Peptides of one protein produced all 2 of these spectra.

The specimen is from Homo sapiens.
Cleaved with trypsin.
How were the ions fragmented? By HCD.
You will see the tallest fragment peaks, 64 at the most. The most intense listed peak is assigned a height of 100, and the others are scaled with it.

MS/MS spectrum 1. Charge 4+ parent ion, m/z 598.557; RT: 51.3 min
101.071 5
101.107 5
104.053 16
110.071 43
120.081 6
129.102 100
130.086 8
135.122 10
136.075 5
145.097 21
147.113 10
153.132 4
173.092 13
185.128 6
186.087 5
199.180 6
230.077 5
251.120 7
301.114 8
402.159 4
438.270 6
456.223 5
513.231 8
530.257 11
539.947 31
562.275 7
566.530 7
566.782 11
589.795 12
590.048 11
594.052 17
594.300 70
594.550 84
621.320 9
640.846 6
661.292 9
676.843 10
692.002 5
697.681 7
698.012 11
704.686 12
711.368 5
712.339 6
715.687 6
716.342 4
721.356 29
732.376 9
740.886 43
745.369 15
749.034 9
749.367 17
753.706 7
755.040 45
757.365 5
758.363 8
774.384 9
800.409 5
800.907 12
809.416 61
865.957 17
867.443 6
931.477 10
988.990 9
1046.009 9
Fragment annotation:
| m/z | ion |
|---|---|
| 147.113 | y1 |
| 438.270 | y3 |
| 640.846 | y10++ |
| 740.886 | y12++ |
| 809.416 | y13++ |
| 539.947 | y13+++ |
| 865.957 | y14++ |
| 931.477 | y15++ |
| 621.320 | y15+++ |
| 988.990 | y16++ |
| 1046.009 | y17++ |
| 697.681 | y17+++ |
| 721.356 | y18+++ |
| 755.040 | y19+++ |
| 566.530 | y19++++ |
| 530.257 | b5 |
| 661.292 | b6 |
| 774.384 | b7 |
| 456.223 | b8++ |
| 749.034 | b19+++ |
| 129.102 | y1-H2O |
| 130.086 | y1-NH3 |
| 732.376 | y12-NH3++ |
| 800.409 | y13-H2O++ |
| 800.907 | y13-NH3++ |
| 513.231 | b5-NH3 |
| 101.107 | a1 |
| 594.052 | precursor-H2O++++ |
| 594.300 | precursor-NH3++++ |
| 145.097 | int TA-CO |
| 173.092 | int TA |
| 186.087 | int AN |
| 230.077 | int ND |
| 301.114 | int AND |
| 402.159 | int TAND |
| 104.053 | imm(M) |
| 110.071 | imm(H) |
| 136.075 | imm(Y) |
| 566.782 | y19++++ isotope |
| 594.550 | precursor-NH3++++ isotope |
| 698.012 | y17+++ isotope |
| 749.367 | b19+++ isotope |
Peptide call: KTANDMIHAENMRLGRDKYK (prob. 0.99)

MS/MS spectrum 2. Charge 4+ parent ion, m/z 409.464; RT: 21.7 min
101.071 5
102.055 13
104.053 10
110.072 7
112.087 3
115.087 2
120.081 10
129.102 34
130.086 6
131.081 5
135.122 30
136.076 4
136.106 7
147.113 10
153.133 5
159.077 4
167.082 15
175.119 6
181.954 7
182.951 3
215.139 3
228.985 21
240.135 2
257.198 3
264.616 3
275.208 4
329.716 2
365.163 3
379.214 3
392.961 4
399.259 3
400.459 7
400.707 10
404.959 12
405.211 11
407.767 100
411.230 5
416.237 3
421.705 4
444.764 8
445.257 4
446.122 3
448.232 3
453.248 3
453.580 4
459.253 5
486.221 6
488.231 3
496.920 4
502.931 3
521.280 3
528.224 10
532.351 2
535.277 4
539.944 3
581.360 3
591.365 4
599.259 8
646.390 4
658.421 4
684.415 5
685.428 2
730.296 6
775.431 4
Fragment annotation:
| m/z | ion |
|---|---|
| 147.113 | y1 |
| 275.208 | y2 |
| 532.351 | y4 |
| 646.390 | y5 |
| 775.431 | y6 |
| 444.764 | y7++ |
| 416.237 | y10+++ |
| 459.253 | y11+++ |
| 502.931 | y12+++ |
| 496.920 | b12+++ |
| 129.102 | y1-H2O |
| 130.086 | y1-NH3 |
| 257.198 | y2-H2O |
| 379.214 | y6-H2O++ |
| 528.224 | b4-NH3 |
| 264.616 | b4-NH3++ |
| 599.259 | b5-NH3 |
| 730.296 | b6-NH3 |
| 365.163 | b6-H2O++ |
| 421.705 | b7-H2O++ |
| 486.221 | b8-H2O++ |
| 101.071 | a1 |
| 404.959 | precursor-H2O++++ |
| 405.211 | precursor-NH3++++ |
| 488.231 | int MERA |
| 102.055 | imm(E) |
| 104.053 | imm(M) |
| 112.087 | imm(R-NH3) |
Peptide call: QMERAMLENEKKK (prob. 0.99)

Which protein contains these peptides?
Moesin (MSN, P26038).

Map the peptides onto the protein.
QMERAMLENEKKK (317-329), KTANDMIHAENMRLGRDKYK (538-557).

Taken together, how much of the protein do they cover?
Coverage = 33/577 residues = 6%.